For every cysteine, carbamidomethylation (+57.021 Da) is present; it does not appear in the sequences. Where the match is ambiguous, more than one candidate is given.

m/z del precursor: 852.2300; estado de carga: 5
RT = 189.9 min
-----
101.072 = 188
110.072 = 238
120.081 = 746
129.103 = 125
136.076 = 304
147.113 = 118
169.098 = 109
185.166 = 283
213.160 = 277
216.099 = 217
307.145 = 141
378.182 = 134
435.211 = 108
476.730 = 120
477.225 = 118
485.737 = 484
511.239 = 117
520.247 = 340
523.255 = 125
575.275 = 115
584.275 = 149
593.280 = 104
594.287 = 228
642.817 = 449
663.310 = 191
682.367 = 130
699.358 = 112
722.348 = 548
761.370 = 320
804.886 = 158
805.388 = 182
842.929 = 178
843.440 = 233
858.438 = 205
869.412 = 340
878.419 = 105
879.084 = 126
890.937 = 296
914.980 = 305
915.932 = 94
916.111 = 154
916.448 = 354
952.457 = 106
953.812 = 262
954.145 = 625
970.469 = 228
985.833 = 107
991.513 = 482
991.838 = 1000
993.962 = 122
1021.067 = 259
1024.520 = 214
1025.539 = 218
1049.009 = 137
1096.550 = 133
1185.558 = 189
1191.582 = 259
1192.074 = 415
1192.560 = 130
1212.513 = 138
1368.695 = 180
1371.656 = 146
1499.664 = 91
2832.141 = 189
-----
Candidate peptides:
  PPQEAAQFTSQVIILNHPGQISAGYSPVIDCHTAHIACK picked at isotope +1: moderate
  PPQEAAQFTSQVIILNHPGQ(deam)ISAGYSPVIDCHTAHIACK: very low
  PPQEAAQFTSQVIILN(deam)HPGQISAGYSPVIDCHTAHIACK: very low
Organism: Homo sapiens
Assignments under the best match: 147.113: y1+, 307.145: y2+, 378.182: y3+, 699.358: y6+, 1212.513: y10+, 663.310: y11++, 761.370: y13++, 804.886: y14++, 993.962: y18++, 1191.582: y22++, 878.419: y24+++, 916.111: y25+++, 953.812: y26+++, 991.513: y27+++, 1024.520: y28+++, 523.255: b5+, 594.287: b6+, 722.348: b7+, 869.412: b8+, 970.469: b9+, 1185.558: b11+, 129.103: y1-H2O+, 952.457: b9-H2O+, 216.099: SAG internal, 101.072: Q immonium, 110.072: H immonium, 120.081: F immonium, 136.076: Y immonium, 805.388: y14++ isotope, 916.448: y25+++ isotope, 954.145: y26+++ isotope, 1192.074: y22++ isotope

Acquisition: The sample under study is from Homo sapiens. Experimental condition: material: cells; extract: HLA class I bound peptides (immunoprecipitation); fraction: SCX fraction 3. Peptide fragmentation: HCD.